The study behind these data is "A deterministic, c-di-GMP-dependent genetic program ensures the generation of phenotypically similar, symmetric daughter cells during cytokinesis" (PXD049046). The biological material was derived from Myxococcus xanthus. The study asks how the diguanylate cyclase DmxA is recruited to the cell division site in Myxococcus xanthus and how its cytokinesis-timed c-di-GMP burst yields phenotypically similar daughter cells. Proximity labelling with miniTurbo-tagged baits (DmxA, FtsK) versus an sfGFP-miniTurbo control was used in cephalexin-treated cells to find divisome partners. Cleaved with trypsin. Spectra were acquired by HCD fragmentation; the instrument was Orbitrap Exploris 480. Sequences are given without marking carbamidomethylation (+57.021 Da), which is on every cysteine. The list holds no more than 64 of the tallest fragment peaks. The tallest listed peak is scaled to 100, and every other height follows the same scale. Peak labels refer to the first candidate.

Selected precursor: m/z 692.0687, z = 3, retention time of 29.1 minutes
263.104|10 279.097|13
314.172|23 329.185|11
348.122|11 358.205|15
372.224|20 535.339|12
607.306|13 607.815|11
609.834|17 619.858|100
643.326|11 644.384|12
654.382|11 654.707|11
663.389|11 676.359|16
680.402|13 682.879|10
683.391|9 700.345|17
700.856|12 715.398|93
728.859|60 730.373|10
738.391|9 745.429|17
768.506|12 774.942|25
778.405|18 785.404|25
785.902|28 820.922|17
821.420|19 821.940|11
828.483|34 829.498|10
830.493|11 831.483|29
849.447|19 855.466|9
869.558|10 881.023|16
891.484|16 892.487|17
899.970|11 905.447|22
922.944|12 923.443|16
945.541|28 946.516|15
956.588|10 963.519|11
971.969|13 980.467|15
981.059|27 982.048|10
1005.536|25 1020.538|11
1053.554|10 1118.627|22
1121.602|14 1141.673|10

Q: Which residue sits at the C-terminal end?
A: K, that is, lysine.

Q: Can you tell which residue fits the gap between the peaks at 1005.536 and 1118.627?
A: The difference is 113.091, which corresponds to leucine or isoleucine (L/I), residue mass 113.084.

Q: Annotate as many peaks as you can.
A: 715.40 (y7); 358.21 (y7++); 828.48 (y8 +L); 956.59 (y9 +K); 535.34 (y10++ +L); 774.94 (y14++); 831.48 (y15++ +L); 881.02 (y16++ +V); 945.54 (y17++ +E); 981.06 (y18++ +A); 314.17 (b3 +IAE); 663.39 (b6 +VLH); 1005.54 (b9 +IND); 1118.63 (b10 +L); 680.40 (b12++ +KL)

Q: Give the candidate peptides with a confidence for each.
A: IAEVLHINDLKLPEGVSVK
Estimated probability: 99%

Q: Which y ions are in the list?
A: y7, y8, y9, y10, y14, y15, y16, y17 and y18.

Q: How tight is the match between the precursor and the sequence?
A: The theoretical m/z is 692.0684, which gives an error of +0.4 ppm.

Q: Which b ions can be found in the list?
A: b3, b6, b9, b10 and b12.

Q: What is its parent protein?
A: Large ribosomal subunit protein bL25 (rplY, Q1D293), residues 155 to 173.